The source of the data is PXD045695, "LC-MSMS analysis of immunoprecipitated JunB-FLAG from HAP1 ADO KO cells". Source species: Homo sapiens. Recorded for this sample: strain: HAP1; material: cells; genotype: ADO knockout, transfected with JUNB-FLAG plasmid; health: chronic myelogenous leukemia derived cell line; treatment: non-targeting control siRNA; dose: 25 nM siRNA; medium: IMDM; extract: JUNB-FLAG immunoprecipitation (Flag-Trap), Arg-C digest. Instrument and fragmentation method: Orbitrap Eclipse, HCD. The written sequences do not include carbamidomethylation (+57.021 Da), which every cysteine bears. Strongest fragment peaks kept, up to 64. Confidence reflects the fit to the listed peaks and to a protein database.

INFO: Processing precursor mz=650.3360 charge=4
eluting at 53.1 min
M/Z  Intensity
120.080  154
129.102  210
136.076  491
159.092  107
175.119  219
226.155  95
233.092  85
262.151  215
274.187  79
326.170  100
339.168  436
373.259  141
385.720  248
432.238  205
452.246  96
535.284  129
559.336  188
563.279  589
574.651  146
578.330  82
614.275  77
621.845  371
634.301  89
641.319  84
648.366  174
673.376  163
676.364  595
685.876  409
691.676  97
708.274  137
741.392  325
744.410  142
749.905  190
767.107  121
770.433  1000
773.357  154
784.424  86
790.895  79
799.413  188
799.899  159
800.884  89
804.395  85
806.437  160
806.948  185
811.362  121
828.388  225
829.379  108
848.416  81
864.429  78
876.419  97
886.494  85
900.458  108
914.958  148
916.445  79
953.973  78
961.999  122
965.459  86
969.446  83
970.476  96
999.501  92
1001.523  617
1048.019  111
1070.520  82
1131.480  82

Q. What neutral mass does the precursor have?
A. 2597.315 Da, where the mass equals 4 times (m/z − 1.00728).

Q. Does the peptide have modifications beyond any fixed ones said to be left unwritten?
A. No, nothing to report.

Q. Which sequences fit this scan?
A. RFQMIPLDPKGTSQNDPNWVVR (prob. 0.99)

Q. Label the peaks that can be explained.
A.
175.119  y1
274.187  y2
373.259  y3
559.336  y4
673.376  y5
770.433  y6
385.720  y6++
999.501  y8
799.413  y14++
961.999  y17++
432.238  b3
563.279  b4
676.364  b5
886.494  b7
1001.523  b8
914.958  b16++
790.895  y14-NH3++
848.416  y15-NH3++
535.284  a4
648.366  a5
226.155  internal PK
326.170  internal PLD
120.080  Imm-F
159.092  Imm-W

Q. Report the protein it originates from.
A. Thrombospondin-1 (THBS1, P07996), residues 959 to 980.

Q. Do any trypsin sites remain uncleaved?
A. It contains 2, located after R1 and K10.